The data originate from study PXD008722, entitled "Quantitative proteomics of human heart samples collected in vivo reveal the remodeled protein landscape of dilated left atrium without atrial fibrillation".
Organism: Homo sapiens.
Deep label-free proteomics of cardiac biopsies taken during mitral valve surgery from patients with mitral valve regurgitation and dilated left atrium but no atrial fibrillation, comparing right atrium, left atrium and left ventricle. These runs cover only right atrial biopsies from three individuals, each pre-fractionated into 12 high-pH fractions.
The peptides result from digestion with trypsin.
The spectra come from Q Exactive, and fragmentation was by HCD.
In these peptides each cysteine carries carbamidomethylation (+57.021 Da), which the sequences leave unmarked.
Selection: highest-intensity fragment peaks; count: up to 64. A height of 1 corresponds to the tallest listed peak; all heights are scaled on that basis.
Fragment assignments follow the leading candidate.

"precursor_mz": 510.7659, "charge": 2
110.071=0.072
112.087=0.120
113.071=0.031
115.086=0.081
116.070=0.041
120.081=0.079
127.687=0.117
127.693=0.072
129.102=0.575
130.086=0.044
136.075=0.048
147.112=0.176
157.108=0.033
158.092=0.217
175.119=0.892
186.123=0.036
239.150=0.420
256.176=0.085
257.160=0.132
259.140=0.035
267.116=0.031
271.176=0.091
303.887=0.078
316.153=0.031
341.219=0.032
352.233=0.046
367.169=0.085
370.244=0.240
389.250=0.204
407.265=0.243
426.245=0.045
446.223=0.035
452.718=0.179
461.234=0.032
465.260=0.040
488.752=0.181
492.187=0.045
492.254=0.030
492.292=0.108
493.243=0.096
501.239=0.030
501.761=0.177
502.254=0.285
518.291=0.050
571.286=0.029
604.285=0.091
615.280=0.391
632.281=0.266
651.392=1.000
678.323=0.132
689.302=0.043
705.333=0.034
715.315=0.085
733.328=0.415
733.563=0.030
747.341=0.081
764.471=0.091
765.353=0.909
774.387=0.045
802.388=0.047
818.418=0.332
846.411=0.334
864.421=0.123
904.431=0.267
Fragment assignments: 175.119: y1 | 389.250: y3 | 518.291: y4 | 678.323: y5 | 765.353: y6 | 461.234: y7++ | 256.176: b2 | 632.281: b5 | 733.328: b6 | 367.169: b6++ | 846.411: b7 | 157.108: y1-H2O | 158.092: y1-NH3 | 271.176: y2-NH3 | 747.341: y6-H2O | 904.431: y7-NH3 | 452.718: y7-NH3++ | 239.150: b2-NH3 | 715.315: b6-H2O | 604.285: a5 | 705.333: a6 | 818.418: a7 | 501.761: parent-H2O++ | 502.254: parent-NH3++ | 112.087: Imm-R-NH3
First choice: VRSCETLR, very strong
Elemental formula: C40H73N15O14S; Intensity explained: 56%; Bond coverage: 7 of 7; Protein: 5-phosphohydroxy-L-lysine phospho-lyase (PHYKPL, Q8IUZ5); Location: 440-447; Measured neutral mass: 1019.517 Da; Residues whose order the peaks leave open: none